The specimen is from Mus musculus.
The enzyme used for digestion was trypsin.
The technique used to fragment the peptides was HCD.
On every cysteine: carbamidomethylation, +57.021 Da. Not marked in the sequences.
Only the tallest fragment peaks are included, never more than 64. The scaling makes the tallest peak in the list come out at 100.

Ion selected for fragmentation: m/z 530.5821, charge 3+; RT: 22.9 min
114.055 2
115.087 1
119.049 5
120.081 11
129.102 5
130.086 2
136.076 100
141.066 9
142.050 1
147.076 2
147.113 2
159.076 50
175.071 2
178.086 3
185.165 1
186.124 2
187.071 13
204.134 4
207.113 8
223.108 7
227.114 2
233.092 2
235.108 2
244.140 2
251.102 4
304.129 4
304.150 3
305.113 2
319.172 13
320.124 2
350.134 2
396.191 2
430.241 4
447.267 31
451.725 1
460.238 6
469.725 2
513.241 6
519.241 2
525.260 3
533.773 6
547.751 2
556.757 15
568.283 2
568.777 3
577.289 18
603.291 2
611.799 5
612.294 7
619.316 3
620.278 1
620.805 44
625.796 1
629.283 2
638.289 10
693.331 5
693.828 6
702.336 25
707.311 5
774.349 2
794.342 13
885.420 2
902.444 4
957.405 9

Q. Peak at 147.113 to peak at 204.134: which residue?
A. The spacing of 57.021 matches glycine (G), whose residue mass is 57.021.

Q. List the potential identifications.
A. {"DAYSSFGSRGDSRGK": "99%"}

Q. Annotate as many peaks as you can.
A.
y1 147.11
y2 204.13
y4 447.27
y6 619.32
y9(2+) 460.24
y10(2+) 533.77
y11(2+) 577.29
y12(2+) 620.81
y13(2+) 702.34
b2 187.07
b3 350.13
y1-H2O 129.10
y1-NH3 130.09
y2-H2O 186.12
y4-NH3 430.24
y9-NH3 902.44
y9-NH3(2+) 451.73
y10-NH3(2+) 525.26
y11-H2O(2+) 568.28
y11-NH3(2+) 568.78
y12-H2O(2+) 611.80
y12-NH3(2+) 612.29
y13-H2O(2+) 693.33
y13-NH3(2+) 693.83
a2 159.08
internal SS-CO 147.08
internal SS 175.07
internal AY-CO 207.11
internal YS-CO 223.11
internal YS-H2O 233.09
internal AY 235.11
internal SR 244.14
internal YS 251.10
imm(F) 120.08
imm(Y) 136.08

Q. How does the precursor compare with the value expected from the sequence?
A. Calculated m/z: 530.5816; error: +0.9 ppm.

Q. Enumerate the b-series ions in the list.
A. b2 and b3.

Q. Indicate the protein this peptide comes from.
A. ATP-dependent RNA helicase DDX3X (Ddx3x, Q62167), residues 67 to 81.

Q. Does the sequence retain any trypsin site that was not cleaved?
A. Missed cleavage count: 2; located after R9 and R13.